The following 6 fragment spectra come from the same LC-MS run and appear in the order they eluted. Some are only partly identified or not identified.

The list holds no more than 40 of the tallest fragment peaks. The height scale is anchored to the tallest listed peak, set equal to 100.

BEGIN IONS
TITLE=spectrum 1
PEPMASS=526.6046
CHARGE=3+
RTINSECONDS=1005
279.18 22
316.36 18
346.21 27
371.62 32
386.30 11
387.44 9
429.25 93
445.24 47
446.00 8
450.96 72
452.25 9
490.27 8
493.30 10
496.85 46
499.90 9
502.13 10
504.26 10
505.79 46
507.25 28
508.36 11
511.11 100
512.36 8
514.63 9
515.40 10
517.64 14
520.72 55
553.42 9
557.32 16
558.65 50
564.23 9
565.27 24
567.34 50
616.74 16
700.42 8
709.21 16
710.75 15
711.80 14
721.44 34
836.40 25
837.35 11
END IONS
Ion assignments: 279.18 b2^2, 346.21 y3, 371.62 b4^2, 429.25 b5^2, 445.24 y4, 511.11 b6^2 or y9^2, 520.72 precursor-18^3, 557.32 b2, 567.34 b7^2, 616.74 b8^2, 721.44 y6, 836.40 y7, 837.35 y7 M+1
Match: [TMTpro]-S[Formyl]HGQDYLVGNR
Posterior probability: 0.80

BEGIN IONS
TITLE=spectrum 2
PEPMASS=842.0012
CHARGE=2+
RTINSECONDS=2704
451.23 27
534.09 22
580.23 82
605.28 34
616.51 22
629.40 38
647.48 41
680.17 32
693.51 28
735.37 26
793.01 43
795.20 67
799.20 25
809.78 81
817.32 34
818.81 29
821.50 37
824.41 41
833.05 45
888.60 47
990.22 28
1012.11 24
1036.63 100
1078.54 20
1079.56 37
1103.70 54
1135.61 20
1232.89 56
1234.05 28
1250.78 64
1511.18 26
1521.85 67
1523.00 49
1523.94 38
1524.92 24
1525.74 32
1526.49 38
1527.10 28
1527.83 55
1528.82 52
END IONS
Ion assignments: 451.23 y1, 629.40 b3-18, 647.48 b3, 693.51 y3, 821.50 y5, 833.05 precursor-18^2, 1036.63 y7, 1103.70 b8, 1250.78 y9
Match: [TMTpro]-QTISQGAIEK[TMTpro]
Posterior probability: 0.99
Molecular formula: C61[13C]14H129N15[15N]4O23 | Mass error: +1.1 ppm | Cleavages seen: 6 of 9 | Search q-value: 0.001 | Protein: Carbamoyl-phosphate synthase [ammonia], mitochondrial (Cps1, Q8C196) | Position in protein: 1213-1222

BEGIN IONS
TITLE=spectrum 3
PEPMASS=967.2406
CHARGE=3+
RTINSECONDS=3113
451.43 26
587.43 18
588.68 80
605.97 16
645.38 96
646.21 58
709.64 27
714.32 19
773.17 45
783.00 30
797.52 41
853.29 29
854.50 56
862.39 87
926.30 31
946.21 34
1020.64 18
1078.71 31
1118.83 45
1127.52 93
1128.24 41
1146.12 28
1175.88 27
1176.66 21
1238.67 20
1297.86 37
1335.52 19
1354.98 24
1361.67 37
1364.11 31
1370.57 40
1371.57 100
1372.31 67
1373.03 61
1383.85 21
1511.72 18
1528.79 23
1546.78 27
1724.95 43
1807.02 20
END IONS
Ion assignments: 451.43 y1, 645.38 y3, 714.32 a4, 773.17 b9^2, 854.50 b10^2, 862.39 y10^2, 1078.71 y11^2, 1127.52 b12^2, 1175.88 b13^2
Match: [TMTpro]-EGNHK[TMTpro]PGTDYLK[TMTpro]PPK[TMTpro] at M+2
Posterior probability: 0.98
Molecular formula: C107[13C]28H217N25[15N]8O35 | Cleavages seen: 7 of 14 | Protein: Arginase-1 (Arg1, Q61176) | Position in protein: 309-323

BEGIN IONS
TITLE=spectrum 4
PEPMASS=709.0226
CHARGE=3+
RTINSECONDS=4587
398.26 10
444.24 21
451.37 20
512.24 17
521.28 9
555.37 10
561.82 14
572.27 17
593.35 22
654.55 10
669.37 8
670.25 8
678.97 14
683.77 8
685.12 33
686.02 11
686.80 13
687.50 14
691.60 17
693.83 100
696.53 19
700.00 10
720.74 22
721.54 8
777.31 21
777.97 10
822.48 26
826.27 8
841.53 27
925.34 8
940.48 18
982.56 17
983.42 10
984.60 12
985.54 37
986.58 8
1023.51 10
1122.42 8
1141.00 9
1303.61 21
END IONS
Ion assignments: 444.24 y4, 521.28 b6^2, 561.82 b7-18^2, 572.27 y5, 593.35 y10^2, 696.53 b3, 720.74 b9^2, 777.31 b10^2, 822.48 y7, 841.53 b11^2, 940.48 b5, 985.54 y8, 986.58 y8 M+1, 1023.51 b6-18, 1303.61 b8
Match: [TMTpro]-YLDEDTVYHLQPS[Formyl]GR
Posterior probability: 0.85
Molecular formula: C88[13C]7H142N22[15N]2O31 | Mass error: +0.5 ppm | Cleavages seen: 8 of 14 | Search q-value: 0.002 | Protein: S-adenosylmethionine synthase isoform type-1 (Mat1a, Q91X83) | Position in protein: 236-250

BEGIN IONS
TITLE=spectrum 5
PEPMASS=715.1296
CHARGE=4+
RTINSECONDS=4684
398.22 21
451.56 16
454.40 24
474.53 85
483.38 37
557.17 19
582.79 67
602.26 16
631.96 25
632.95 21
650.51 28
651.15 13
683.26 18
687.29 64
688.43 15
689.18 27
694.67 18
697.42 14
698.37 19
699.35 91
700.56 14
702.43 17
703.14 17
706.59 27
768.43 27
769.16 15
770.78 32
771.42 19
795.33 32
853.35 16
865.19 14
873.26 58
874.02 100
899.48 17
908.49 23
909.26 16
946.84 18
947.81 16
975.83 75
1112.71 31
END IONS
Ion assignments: 474.53 y9^3, 483.38 b6^2, 582.79 y12^3, 631.96 y13^3, 687.29 y5, 688.43 y5 M+1, 768.43 y10^2, 795.33 b4, 873.26 y12^2, 908.49 b5, 946.84 y13^2, 975.83 y14^2, 1112.71 b7
Match: [TMTpro]-QAQYLGM[Oxidation]PIN[Deamidated]GPFK[TMTpro]PDHYR
Posterior probability: 0.75

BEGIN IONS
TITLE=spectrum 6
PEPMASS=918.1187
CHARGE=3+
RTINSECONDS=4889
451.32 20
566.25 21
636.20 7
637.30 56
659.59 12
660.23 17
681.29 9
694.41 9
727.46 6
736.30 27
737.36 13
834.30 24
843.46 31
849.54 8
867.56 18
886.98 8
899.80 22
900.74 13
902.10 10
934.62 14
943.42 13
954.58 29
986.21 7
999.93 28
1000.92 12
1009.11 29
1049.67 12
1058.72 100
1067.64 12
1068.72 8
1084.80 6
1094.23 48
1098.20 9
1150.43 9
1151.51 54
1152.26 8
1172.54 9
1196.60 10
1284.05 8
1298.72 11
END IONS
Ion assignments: 451.32 y1, 566.25 y2, 637.30 y3, 660.23 b8^2, 736.30 y4, 737.36 y4 M+1, 843.46 b11^2, 849.54 y5-18, 867.56 y5, 899.80 b12^2, 934.62 b13-18^2, 943.42 b13^2, 954.58 y6, 999.93 b14-18^2, 1009.11 b14^2, 1049.67 b15-18^2 or y7-18, 1058.72 b15^2, 1067.64 y7, 1068.72 y7 M+1, 1094.23 b16^2, 1151.51 b17^2 or y17^2, 1172.54 b7-17, 1196.60 y8
Match: [TMTpro]-FHTVRDEEC[Trioxidation]SELSMVADK[TMTpro]
Posterior probability: 0.80

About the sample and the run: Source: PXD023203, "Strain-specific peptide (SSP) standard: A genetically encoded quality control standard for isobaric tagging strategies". The sample was prepared from Mus musculus. The sample: material: liver; mixed channels: liver from 8 mouse strains (129S1/SvImJ, A/J, C57BL/6J, CAST/EiJ, NOD/ShiLtJ, NZO/HlLtJ, PWK/PhJ, WSB/EiJ). Proteins were subjected to digestion with trypsin. Spectra were acquired by CID fragmentation; the instrument was Orbitrap Eclipse. MS2 resolution: low (0.5 m/z tolerance).